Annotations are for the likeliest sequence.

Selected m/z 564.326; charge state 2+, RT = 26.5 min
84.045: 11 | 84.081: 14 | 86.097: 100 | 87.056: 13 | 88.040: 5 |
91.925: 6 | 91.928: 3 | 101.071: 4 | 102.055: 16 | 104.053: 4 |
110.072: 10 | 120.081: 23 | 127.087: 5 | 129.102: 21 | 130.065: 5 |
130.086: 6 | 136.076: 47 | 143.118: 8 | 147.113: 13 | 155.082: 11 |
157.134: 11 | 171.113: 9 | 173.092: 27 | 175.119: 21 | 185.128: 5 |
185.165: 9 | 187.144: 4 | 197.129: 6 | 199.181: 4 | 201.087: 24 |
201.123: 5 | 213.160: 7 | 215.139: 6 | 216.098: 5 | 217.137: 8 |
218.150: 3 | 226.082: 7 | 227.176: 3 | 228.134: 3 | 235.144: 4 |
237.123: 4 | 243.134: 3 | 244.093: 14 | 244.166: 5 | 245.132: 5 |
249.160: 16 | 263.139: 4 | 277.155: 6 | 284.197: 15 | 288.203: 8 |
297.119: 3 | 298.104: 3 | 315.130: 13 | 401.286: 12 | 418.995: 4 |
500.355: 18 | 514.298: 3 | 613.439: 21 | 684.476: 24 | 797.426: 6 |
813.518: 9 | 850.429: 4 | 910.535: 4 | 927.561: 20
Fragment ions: y1+ at 175.119; y2+ at 288.203; y3+ at 401.286; y4+ at 500.355; y5+ at 613.439; y6+ at 684.476; y7+ at 813.518; y8+ at 927.561; b2+ at 201.087; b3+ at 315.130; y8-NH3+ at 910.535; b3-H2O+ at 297.119; b3-NH3+ at 298.104; a2+ at 173.092; internal AL-CO at 157.134; internal AL at 185.128; internal LV-CO at 185.165; internal IL-CO at 199.181; internal LV at 213.160; internal EN-CO at 216.098; internal EN-H2O at 226.082; internal IL at 227.176; internal EN at 244.093; internal ALV at 284.197; imm. E-H2O at 84.045; imm. L/I at 86.097; imm. N at 87.056; imm. E at 102.055
Proposed peptide: AENEALVILR
Chance of being right: 99%
Mods: none
Matched intensity: 59%
Cleavages seen: 8 of 9
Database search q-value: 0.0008
Source protein: Amino acid-binding ACT domain protein (Cthe_0616, A3DD22)
Measured neutral mass: 1126.637 Da
Order not fixed by the main ion series: A1-E2

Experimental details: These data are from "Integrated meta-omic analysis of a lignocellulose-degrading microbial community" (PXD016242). A cellulose-degrading, methane-producing microbial consortium (SEM1b) enriched from a biogas reactor was grown on spruce cellulose and sampled over its life cycle at eight time points in triplicate flasks. Metaproteomics, with metatranscriptomics and metabolomics, was used to estimate absolute protein and RNA levels and protein-to-RNA ratios per population over time. Experimental condition: organism: SEM1b microbial consortium (Ruminiclostridium thermocellum, Coprothermobacter proteolyticus, Methanothermobacter thermautotrophicus and others); material: cells from culture; medium: spruce cellulose medium; time: 13 h. The protease here was trypsin. Instrument used: Q Exactive. Fragmentation used: HCD.